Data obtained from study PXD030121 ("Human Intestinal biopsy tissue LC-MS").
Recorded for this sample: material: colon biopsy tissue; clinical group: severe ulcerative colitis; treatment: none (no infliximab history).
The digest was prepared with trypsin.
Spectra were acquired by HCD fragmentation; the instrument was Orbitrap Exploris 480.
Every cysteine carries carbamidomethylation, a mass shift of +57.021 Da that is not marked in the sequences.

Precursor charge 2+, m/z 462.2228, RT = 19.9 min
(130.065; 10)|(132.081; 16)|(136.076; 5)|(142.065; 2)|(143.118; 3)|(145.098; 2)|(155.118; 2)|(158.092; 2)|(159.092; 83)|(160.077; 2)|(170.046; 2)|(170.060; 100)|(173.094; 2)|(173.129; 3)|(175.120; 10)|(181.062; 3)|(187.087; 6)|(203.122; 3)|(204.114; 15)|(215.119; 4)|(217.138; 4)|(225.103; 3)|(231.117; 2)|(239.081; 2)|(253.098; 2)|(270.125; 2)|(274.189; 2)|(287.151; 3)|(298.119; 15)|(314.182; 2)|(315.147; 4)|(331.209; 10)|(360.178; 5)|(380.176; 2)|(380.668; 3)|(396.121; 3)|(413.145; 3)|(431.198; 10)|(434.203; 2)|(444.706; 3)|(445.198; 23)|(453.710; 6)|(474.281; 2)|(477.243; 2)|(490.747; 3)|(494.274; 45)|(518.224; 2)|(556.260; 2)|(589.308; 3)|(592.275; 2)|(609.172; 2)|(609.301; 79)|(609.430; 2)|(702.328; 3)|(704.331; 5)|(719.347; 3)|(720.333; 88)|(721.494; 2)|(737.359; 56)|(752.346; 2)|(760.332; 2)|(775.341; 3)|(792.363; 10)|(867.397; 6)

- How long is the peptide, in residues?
  It has 7 residues.

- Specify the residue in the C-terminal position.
  That is arginine (R).

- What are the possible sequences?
  WQDYGVR
Reliability: 99%

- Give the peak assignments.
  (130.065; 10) unknown|(132.081; 16) unknown|(136.076; 5) immonium Y|(142.065; 2) unknown|(143.118; 3) unknown|(145.098; 2) unknown|(155.118; 2) unknown|(158.092; 2) y1-NH3|(159.092; 83) immonium W|(160.077; 2) unknown|(170.046; 2) unknown|(170.060; 100) unknown|(173.094; 2) unknown|(173.129; 3) unknown|(175.120; 10) y1|(181.062; 3) unknown|(187.087; 6) unknown|(203.122; 3) unknown|(204.114; 15) unknown|(215.119; 4) unknown|(217.138; 4) unknown|(225.103; 3) unknown|(231.117; 2) unknown|(239.081; 2) unknown|(253.098; 2) unknown|(270.125; 2) unknown|(274.189; 2) y2|(287.151; 3) a2|(298.119; 15) b2-NH3|(314.182; 2) y3-NH3|(315.147; 4) b2|(331.209; 10) y3|(360.178; 5) y6-H2O^2|(380.176; 2) unknown|(380.668; 3) unknown|(396.121; 3) unknown|(413.145; 3) b3-NH3|(431.198; 10) unknown|(434.203; 2) unknown|(444.706; 3) unknown|(445.198; 23) unknown|(453.710; 6) p-NH3^2|(474.281; 2) unknown|(477.243; 2) y4-NH3|(490.747; 3) unknown|(494.274; 45) y4|(518.224; 2) unknown|(556.260; 2) unknown|(589.308; 3) unknown|(592.275; 2) y5-NH3|(609.172; 2) unknown|(609.301; 79) y5|(609.430; 2) unknown|(702.328; 3) unknown|(704.331; 5) unknown|(719.347; 3) y6-H2O|(720.333; 88) y6-NH3|(721.494; 2) unknown|(737.359; 56) y6|(752.346; 2) unknown|(760.332; 2) unknown|(775.341; 3) unknown|(792.363; 10) unknown|(867.397; 6) unknown

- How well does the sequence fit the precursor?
  Compared with the calculated m/z (462.2221), the error amounts to +1.4 ppm.

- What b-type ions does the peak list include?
  b2.

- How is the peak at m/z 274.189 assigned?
  At m/z 274.189: y2, corresponding to the last 2 residues (VR), charge 1+.